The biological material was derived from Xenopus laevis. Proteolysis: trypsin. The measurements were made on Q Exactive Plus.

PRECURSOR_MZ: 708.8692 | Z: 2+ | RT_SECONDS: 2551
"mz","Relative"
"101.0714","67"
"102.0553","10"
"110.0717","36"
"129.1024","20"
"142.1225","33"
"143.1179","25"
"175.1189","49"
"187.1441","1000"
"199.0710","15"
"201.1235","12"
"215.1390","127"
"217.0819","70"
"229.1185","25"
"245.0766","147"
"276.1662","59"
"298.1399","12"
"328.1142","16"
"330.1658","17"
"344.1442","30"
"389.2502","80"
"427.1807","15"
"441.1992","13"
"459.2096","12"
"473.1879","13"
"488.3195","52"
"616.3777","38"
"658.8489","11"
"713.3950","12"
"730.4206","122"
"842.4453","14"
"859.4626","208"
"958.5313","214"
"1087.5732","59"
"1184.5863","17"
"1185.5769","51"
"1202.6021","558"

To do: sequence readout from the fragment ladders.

The precursor at m/z 708.8692 with charge 2+ has a neutral mass of 1415.724 Da.

With water plus a proton (19.018) as the starting point, the y ladder from the C-terminus reads:
y1 175.1189: +156.1011 = R
y2 276.1662: +101.0473 = T
y3 389.2502: +113.0840 = L/I
y4 488.3195: +99.0693 = V
y5 616.3777: +128.0582 = Q
y6 730.4206: +114.0429 = N
y7 859.4626: +129.0420 = E
y8 958.5313: +99.0687 = V
y9 1087.5732: +129.0419 = E
y10 1202.6021: +115.0289 = perhaps D
What remains between the final y ion and the whole peptide (MH+)? 214.13 = perhaps L/I + T (order unknown)

Beginning at a proton (1.007), read the b ions from the N-terminus:
b2 215.1390: +214.1317 = perhaps L/I + T (order unknown)
b3 330.1658: +115.0268 = perhaps D
b4 459.2096: +129.0438 = E

These steps get as far as {214.1317}{115.0268}EVENQVLTR, leaving the gaps open. Any L could be I.

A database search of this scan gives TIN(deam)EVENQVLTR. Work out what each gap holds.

214.1317 Da is TI, whose residues add up to 214.132.
115.0268 Da is N(deam), whose residues add up to 115.027.
Total: 1415.726 Da calculated, 1415.724 Da from the precursor.

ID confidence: very strong, 99%
Assignments: y(1) at 175.1189, y(2) at 276.1662, y(3) at 389.2502, y(4) at 488.3195, y(5) at 616.3777, y(6) at 730.4206, y(7) at 859.4626, y(8) at 958.5313, y(9) at 1087.5732, y(10) at 1202.6021, b(2) at 215.1390, b(3) at 330.1658, b(4) at 459.2096, y(6)-17 at 713.3950, y(10)-18 at 1184.5863, y(10)-17 at 1185.5769, b(4)-18 at 441.1992, a(2) at 187.1441, internal-IN(deam)-28 at 201.1235, internal-N(deam)E-28 at 217.0819, internal-IN(deam) at 229.1185, internal-N(deam)E at 245.0766, internal-N(deam)EV at 344.1442, internal-N(deam)EVE at 473.1879, imm(Q) at 101.0714, imm(E) at 102.0553